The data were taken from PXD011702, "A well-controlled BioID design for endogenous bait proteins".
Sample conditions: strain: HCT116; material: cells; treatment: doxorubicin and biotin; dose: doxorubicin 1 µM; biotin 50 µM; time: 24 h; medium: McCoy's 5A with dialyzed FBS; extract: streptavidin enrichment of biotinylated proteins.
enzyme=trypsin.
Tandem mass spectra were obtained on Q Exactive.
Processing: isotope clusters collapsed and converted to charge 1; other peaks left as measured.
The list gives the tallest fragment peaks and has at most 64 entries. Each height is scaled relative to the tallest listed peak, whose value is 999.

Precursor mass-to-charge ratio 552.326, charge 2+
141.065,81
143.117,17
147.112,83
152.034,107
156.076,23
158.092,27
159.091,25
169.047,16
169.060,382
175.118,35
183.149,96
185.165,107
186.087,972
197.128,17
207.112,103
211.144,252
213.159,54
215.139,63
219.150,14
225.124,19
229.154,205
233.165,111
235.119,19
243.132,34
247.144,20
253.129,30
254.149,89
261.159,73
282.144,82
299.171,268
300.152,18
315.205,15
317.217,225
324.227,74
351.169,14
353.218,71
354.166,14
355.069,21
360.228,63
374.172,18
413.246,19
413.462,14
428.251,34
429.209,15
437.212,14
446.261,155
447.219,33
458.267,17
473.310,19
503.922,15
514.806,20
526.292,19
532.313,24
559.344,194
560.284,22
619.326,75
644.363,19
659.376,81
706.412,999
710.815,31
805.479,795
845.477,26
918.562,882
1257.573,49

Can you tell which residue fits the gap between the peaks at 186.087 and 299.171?
The gap equals 113.084 and corresponds to leucine or isoleucine (L/I), which has a residue mass of 113.084.

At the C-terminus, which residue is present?
Lysine, K.

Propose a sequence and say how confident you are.
GQLVFLEGLK
Conf.: confident, 99%

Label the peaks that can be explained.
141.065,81 none
143.117,17 none
147.112,83 y(1)
152.034,107 none
156.076,23 none
158.092,27 a(2)
159.091,25 none
169.047,16 none
169.060,382 b(2)-NH3
175.118,35 none
183.149,96 none
185.165,107 internal LV-CO
186.087,972 b(2)
197.128,17 none
207.112,103 none
211.144,252 none
213.159,54 internal LV
215.139,63 internal LE-CO
219.150,14 internal VF-CO
225.124,19 internal LE-H2O
229.154,205 none
233.165,111 internal FL-CO
235.119,19 none
243.132,34 internal LE
247.144,20 internal VF
253.129,30 none
254.149,89 none
261.159,73 internal FL
282.144,82 b(3)-NH3
299.171,268 b(3)
300.152,18 internal LEG
315.205,15 none
317.217,225 y(3)
324.227,74 none
351.169,14 none
353.218,71 none
354.166,14 none
355.069,21 none
360.228,63 internal LVF
374.172,18 none
413.246,19 none
413.462,14 none
428.251,34 y(4)-H2O
429.209,15 none
437.212,14 none
446.261,155 y(4)
447.219,33 internal FLEG
458.267,17 none
473.310,19 internal LVFL
503.922,15 none
514.806,20 y(9)-H2O^2
526.292,19 none
532.313,24 none
559.344,194 y(5)
560.284,22 none
619.326,75 none
644.363,19 none
659.376,81 none
706.412,999 y(6)
710.815,31 none
805.479,795 y(7)
845.477,26 none
918.562,882 y(8)
1257.573,49 none